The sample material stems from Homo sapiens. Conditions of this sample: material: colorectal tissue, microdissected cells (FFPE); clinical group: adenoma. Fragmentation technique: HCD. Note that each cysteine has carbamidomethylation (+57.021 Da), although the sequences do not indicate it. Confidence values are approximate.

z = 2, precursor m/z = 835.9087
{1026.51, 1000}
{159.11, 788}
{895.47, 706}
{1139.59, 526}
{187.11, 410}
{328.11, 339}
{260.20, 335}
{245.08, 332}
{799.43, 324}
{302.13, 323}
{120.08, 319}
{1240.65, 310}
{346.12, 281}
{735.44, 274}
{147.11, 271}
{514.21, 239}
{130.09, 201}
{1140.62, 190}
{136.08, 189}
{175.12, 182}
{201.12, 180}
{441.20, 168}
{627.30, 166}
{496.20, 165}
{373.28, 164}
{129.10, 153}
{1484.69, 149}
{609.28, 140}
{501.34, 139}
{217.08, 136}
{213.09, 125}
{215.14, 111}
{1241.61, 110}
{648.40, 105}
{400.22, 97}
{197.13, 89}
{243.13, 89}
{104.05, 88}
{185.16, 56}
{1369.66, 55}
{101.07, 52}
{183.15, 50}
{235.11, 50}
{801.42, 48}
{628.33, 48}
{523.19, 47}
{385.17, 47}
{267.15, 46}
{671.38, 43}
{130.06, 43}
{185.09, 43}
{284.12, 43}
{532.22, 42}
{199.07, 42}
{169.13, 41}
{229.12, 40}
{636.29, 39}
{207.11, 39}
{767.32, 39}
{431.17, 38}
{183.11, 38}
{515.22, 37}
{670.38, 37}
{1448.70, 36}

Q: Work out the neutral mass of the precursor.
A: 1669.803 Da, calculated as (m/z − 1.00728) × 2.

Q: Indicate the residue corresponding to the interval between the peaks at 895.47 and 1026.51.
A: That is a gap of 131.04, so it matches methionine (M) (residue mass 131.04).

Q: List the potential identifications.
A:
1. SVDETLMCSFQILK [99%]

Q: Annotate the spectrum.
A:
147.11  y1
260.20  y2
373.28  y3
501.34  y4
648.40  y5
735.44  y6
895.47  y7
1026.51  y8
1139.59  y9
1240.65  y10
187.11  b2
302.13  b3
431.17  b4
532.22  b5
129.10  y1-H2O
130.09  y1-NH3
284.12  b3-H2O
514.21  b5-H2O
627.30  b6-H2O
159.11  a2
197.13  internal-TL-H2O
207.11  internal-SF-CO
215.14  internal-TL
217.08  internal-DE-CO
235.11  internal-SF
245.08  internal-DE
328.11  internal-DET-H2O
346.12  internal-DET
523.19  internal-CSFQ
101.07  Q immonium
104.05  M immonium
120.08  F immonium

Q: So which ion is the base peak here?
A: Ion y8 is the peak at m/z 1026.51: the last 8 residues (MCSFQILK), charge 1+.

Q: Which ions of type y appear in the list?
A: y1, y2, y3, y4, y5, y6, y7, y8, y9 and y10.

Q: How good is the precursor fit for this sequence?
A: Expected m/z 835.9100; deviation -1.6 ppm.

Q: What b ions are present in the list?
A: b2, b3, b4 and b5.